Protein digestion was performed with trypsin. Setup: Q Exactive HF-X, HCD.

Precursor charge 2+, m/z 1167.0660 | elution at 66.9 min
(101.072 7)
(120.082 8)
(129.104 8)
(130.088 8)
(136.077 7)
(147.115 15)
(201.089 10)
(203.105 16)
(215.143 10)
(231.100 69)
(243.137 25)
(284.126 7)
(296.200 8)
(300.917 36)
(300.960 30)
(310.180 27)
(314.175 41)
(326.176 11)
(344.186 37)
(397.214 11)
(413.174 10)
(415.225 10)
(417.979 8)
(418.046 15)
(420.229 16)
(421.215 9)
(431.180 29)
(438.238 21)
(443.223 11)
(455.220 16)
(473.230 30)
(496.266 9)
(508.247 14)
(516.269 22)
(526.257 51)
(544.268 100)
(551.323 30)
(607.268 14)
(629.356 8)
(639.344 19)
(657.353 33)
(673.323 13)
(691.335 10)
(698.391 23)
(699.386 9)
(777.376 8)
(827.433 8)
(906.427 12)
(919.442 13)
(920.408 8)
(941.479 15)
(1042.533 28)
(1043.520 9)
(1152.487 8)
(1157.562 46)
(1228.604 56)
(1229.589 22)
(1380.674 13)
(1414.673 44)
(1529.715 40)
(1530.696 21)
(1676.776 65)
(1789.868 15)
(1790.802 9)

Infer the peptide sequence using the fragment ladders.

The precursor ion at m/z 1167.0660 carries charge 2+, so its neutral mass is 2332.117 Da.

y series, reading in from the C-terminus, initial value water plus a proton (19.018):
y1 147.115: +128.097 = K
y2 310.180: +163.065 = Y
y3 438.238: +128.058 = Q
y4 551.323: +113.085 = L/I
y5 698.391: +147.068 = F
y6 827.433: +129.042 = E
y7 941.479: +114.046 = N
y8 1042.533: +101.054 = T
y9 1157.562: +115.029 = D
y10 1228.604: +71.042 = A
y11 1414.673: +186.069 = W
y12 1529.715: +115.042 = D
y13 1676.776: +147.061 = F
y14 1789.868: +113.092 = L/I
Step from the last y ion to MH+: 543.26 = residues not identified by this step

b ions, from the N-terminus, starting at a proton (1.007):
b2 231.100: +230.093 = tentatively E + T, or M + V, order unknown
b3 344.186: +113.086 = L/I
b4 473.230: +129.044 = E
b5 544.268: +71.038 = A
b6 657.353: +113.085 = L/I
b8 919.442: +262.089 = tentatively D + F, or M + M, order unknown

That gives <230.093>LEALFDWADTNEFLQYK; these steps do not settle the rest. Read L as L or I.

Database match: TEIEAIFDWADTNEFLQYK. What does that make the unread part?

230.093 Da is TE, whose residues add up to 230.090.
Its calculated mass is 2332.090 Da, and the precursor gives 2332.117.

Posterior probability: 0.99
Peak identities: 147.12 = y1 +K, 310.18 = y2 +Y, 438.24 = y3 +Q, 551.32 = y4 +L, 698.39 = y5 +F, 827.43 = y6 +E, 941.48 = y7 +N, 1042.53 = y8 +T, 1157.56 = y9 +D, 1228.60 = y10 +A, 1414.67 = y11 +W, 1529.72 = y12 +D, 1676.78 = y13 +F, 1789.87 = y14 +I, 231.10 = b2 +TE, 344.19 = b3 +I, 473.23 = b4 +E, 544.27 = b5 +A, 657.35 = b6 +I, 919.44 = b8 +FD, 129.10 = y1-H2O, 130.09 = y1-NH3, 420.23 = y3-H2O, 421.22 = y3-NH3, 1043.52 = y17-NH3++, 326.18 = b3-H2O, 455.22 = b4-H2O, 526.26 = b5-H2O, 639.34 = b6-H2O, 203.11 = a2, 516.27 = a5, 629.36 = a6, 201.09 = internal EA, 215.14 = internal EI-CO, 243.14 = internal EI, 314.18 = internal IEA, 101.07 = Q immonium, 120.08 = F immonium, 136.08 = Y immonium